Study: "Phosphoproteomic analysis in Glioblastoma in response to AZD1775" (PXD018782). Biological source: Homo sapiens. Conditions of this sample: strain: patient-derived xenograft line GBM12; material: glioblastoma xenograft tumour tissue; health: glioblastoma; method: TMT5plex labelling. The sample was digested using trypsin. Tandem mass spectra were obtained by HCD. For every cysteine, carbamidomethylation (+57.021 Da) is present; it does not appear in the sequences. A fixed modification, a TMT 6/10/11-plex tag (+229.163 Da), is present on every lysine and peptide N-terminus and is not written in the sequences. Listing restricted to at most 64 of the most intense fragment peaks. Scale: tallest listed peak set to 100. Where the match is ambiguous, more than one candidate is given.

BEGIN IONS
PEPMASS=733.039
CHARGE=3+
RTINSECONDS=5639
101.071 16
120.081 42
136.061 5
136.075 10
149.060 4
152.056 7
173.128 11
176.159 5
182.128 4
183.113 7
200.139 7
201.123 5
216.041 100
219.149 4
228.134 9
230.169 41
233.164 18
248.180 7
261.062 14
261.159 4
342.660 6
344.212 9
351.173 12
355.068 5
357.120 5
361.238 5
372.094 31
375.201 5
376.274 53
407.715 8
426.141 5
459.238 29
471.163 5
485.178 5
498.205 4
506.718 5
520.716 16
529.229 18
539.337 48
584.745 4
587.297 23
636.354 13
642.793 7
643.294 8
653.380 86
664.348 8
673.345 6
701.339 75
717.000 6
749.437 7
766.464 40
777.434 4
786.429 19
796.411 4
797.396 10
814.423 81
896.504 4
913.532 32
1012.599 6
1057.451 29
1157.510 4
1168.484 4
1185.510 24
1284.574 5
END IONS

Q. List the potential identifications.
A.
1) NDQNLY(+79.97)QVFINYK (secure, 99%)

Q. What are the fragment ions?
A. 376.274 is y(1) +K, 539.337 is y(2) +Y, 653.380 is y(3) +N, 766.464 is y(4) +I, 913.532 is y(5) +F, 1012.599 is y(6) +V, 344.212 is b(1) +N, 459.238 is b(2) +D, 587.297 is b(3) +Q, 701.339 is b(4) +N, 814.423 is b(5) +L, 1057.451 is b(6) +Y(+79.97), 1185.510 is b(7) +Q, 1284.574 is b(8) +V, 636.354 is y(3)-NH3, 749.437 is y(4)-NH3, 896.504 is y(5)-NH3, 796.411 is b(5)-H2O, 797.396 is b(5)-NH3, 1168.484 is b(7)-NH3, 673.345 is a(4), 786.429 is a(5), 1157.510 is a(7), 200.139 is internal NL-CO, 228.134 is internal NL, 233.164 is internal FI-CO, 261.159 is internal FI, 357.120 is internal LY(+79.97), 372.094 is internal Y(+79.97)Q, 375.201 is internal QVF, 471.163 is internal NLY(+79.97), 485.178 is internal LY(+79.97)Q, 101.071 is immonium Q, 120.081 is immonium F, 136.075 is immonium Y, 216.041 is immonium Y(ph), 230.169 is intact tag